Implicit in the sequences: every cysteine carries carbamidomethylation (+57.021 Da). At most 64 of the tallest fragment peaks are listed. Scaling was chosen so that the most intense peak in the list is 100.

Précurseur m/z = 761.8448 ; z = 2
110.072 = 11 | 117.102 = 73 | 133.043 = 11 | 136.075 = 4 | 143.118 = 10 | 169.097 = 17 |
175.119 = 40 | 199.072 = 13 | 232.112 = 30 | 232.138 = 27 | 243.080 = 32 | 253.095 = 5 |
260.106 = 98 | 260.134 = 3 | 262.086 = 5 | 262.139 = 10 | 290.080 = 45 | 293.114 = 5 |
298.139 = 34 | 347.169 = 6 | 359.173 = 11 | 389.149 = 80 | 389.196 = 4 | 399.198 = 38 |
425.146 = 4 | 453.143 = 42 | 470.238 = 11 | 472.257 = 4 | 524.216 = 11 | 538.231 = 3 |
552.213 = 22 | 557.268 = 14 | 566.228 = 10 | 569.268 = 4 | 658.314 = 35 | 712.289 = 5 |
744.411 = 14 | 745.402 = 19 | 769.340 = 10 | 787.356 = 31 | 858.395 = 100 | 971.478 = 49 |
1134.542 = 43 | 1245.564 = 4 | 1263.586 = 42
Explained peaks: [(262.139, "y2"), (399.198, "y3"), (470.238, "y4"), (557.268, "y5"), (658.314, "y6"), (787.356, "y7"), (858.395, "y8"), (971.478, "y9"), (1134.542, "y10"), (1263.586, "y11"), (260.106, "b2"), (389.149, "b3"), (552.213, "b4"), (769.340, "y7-H2O"), (1245.564, "y11-H2O"), (232.112, "a2"), (524.216, "a4"), (253.095, "int. HD"), (262.086, "int. CE-CO"), (290.080, "int. CE"), (293.114, "int. EY"), (453.143, "int. CEY"), (566.228, "int. CEYI"), (110.072, "Imm-H"), (133.043, "Imm-C(cam)"), (136.075, "Imm-Y")]
Likeliest peptide: VCEYIAETSAHDK
Confidence in the match: 0.99
Next best: none in contention
PTMs: only the fixed ones
Elemental formula: C64H99N17O24S
Monoisotopic mass: 1521.6770 Da
Precursor mass error: -1.3 ppm
Intensity explained: 70%
Bond coverage: 10 of 12
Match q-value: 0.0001
Precursor neutral mass: 1521.675 Da
Order taken from the database: V1-C2, D12-K13

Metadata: The analysed material came from Escherichia coli. Sample conditions: run type: fraction series; material: cells; pool: peptides of all growth temperatures (37°C and 42°C); extract: high pH reversed-phase peptide fraction. Proteins were digested with trypsin. Data acquired on Q Exactive.